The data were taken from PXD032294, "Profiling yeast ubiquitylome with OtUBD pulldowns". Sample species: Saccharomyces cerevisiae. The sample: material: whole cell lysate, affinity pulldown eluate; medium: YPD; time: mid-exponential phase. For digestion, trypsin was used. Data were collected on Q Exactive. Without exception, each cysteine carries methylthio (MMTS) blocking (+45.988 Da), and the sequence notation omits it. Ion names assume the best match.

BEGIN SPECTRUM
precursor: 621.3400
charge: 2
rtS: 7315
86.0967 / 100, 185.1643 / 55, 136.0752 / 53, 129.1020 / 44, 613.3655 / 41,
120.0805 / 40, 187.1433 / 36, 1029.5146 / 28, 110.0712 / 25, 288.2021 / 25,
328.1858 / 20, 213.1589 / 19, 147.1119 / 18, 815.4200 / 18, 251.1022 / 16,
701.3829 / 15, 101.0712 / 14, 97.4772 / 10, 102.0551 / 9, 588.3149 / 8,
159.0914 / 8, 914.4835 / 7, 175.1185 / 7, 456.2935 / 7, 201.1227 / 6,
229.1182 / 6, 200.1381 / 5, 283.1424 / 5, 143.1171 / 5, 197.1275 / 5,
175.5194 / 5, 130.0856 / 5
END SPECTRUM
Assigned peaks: 86.0967 is immonium L/I, 185.1643 is a2, 613.3655 is y5, 1029.5146 is y9, 288.2021 is y2, 328.1858 is b3, 213.1589 is b2, 815.4200 is y7, 914.4835 is y8, 175.1185 is y1, 201.1227 is int. ID-CO, 229.1182 is int. ID
Hits: {"VIDVSDPLDLR": "almost certain"}
Modified residues: none
Chemical formula: C54H92N14O19
Calculated mass: 1240.6663 Da
Precursor mass error: -0.7 ppm
Share of listed intensity explained: 50%
Bond coverage: 6 of 10
Source protein: Uncharacterized protein YDR132C (YDR132C, Q03900)
Residues: 439-449
Species: Saccharomyces cerevisiae